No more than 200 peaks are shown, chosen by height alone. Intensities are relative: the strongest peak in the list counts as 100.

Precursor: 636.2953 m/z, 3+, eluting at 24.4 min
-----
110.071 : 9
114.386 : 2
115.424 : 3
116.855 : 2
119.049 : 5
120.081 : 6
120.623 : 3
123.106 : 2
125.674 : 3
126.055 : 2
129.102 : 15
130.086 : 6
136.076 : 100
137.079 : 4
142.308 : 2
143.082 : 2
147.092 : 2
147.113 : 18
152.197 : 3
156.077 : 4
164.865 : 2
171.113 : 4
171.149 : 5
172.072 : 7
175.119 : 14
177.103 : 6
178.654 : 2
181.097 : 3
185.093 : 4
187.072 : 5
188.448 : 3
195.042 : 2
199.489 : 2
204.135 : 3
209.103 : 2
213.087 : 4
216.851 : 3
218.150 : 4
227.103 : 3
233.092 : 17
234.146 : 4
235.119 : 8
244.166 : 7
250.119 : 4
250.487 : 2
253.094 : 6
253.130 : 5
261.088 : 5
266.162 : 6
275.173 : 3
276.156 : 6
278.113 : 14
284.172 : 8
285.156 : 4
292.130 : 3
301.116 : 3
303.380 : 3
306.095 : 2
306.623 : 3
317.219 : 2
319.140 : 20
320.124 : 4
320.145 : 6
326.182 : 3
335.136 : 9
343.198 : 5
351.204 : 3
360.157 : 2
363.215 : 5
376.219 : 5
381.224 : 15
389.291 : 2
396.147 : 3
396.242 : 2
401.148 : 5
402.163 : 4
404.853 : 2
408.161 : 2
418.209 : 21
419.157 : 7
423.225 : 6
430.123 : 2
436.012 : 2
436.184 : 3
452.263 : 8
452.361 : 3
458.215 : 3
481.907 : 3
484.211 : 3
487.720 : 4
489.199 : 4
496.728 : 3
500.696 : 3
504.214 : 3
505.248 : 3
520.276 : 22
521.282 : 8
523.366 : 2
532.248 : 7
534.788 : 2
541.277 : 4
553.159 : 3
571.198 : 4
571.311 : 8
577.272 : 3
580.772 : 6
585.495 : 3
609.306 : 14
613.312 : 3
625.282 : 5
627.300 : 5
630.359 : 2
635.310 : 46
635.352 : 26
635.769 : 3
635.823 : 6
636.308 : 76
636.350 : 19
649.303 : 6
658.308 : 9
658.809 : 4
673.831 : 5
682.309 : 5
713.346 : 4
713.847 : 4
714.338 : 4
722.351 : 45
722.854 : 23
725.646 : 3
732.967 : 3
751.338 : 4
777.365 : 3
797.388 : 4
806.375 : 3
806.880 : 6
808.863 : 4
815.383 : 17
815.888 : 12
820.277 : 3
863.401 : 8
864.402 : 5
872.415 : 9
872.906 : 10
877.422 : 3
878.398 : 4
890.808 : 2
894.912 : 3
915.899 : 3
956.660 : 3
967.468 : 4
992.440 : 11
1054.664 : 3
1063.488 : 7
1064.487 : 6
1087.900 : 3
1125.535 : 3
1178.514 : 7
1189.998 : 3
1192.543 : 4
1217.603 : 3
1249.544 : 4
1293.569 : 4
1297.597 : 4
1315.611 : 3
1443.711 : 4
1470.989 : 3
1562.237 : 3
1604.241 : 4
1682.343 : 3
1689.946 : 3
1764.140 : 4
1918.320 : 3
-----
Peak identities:
147.113 y1
284.172 y2
381.224 y3
452.263 y4
682.309 y6
967.468 y8
1217.603 y10
609.306 y10(2+)
673.831 y11(2+)
1443.711 y12
722.351 y12(2+)
815.383 y14(2+)
872.415 y15(2+)
278.113 b2
335.136 b3
129.102 y1-H2O
130.086 y1-NH3
266.162 y2-H2O
363.215 y3-H2O
713.346 y12-H2O(2+)
806.375 y14-H2O(2+)
806.880 y14-NH3(2+)
863.401 y15-H2O(2+)
261.088 b2-NH3
250.119 a2
172.072 NG internal
187.072 GE internal
227.103 EP internal
235.119 PH internal
301.116 NGE internal
110.071 H immonium
136.076 Y immonium
137.079 Y immonium 13C
713.847 y12-H2O(2+) 13C
722.854 y12(2+) 13C
815.888 y14(2+) 13C
Proposed peptide: YNGEPEHIERN[Deamidated]DAPHK
Match probability: 99%
Lower-ranked matches: n/a
Elemental formula: C81H119N25O29
Precursor error: +1.8 ppm
Bond coverage: 12 of 15
Protein: Delta(14)-sterol reductase LBR (LBR, Q14739)
Observed mass: 1905.864 Da

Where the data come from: The sample was prepared from Homo sapiens. The sample: clinical group: histologically normal; time: adult; material: natural killer cells; extract: SDS-PAGE gel protein fractionation; method: gel fractionation, LTQ Orbitrap Elite; fraction: 13. Proteins were subjected to digestion with trypsin. Peptides were fragmented with HCD.